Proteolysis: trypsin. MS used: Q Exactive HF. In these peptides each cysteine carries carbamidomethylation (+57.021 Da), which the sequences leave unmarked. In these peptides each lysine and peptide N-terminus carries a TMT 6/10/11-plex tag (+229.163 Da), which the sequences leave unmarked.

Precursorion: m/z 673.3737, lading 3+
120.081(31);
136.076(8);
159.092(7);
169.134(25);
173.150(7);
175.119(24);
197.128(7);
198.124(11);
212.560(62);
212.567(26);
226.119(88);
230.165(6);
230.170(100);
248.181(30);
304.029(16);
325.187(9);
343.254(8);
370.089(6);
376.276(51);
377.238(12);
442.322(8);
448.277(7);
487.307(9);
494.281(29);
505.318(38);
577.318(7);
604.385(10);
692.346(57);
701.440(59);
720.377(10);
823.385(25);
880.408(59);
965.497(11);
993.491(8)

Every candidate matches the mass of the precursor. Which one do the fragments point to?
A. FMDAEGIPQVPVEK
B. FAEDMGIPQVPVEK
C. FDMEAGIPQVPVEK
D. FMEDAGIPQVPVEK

Choose B, FAEDMGIPQVPVEK.

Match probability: 0.99
Peaks accounted for: 230.170 [whole tag]; 226.119 [int PQ]; 880.408 [b6]; 701.440 [y4]; 692.346 [b4]; 376.276 [y1]; 505.318 [y2]; 120.081 [imm. F]; 169.134 [int VP-CO]; 823.385 [b5]; 377.238 [b1]; 965.497 [a7]; 198.124 [int PQ-CO]; 604.385 [y3]; 325.187 [int PQV]; 487.307 [y2-H2O]; 993.491 [b7]; 577.318 [b3]; 197.128 [int VP]; 448.277 [b2]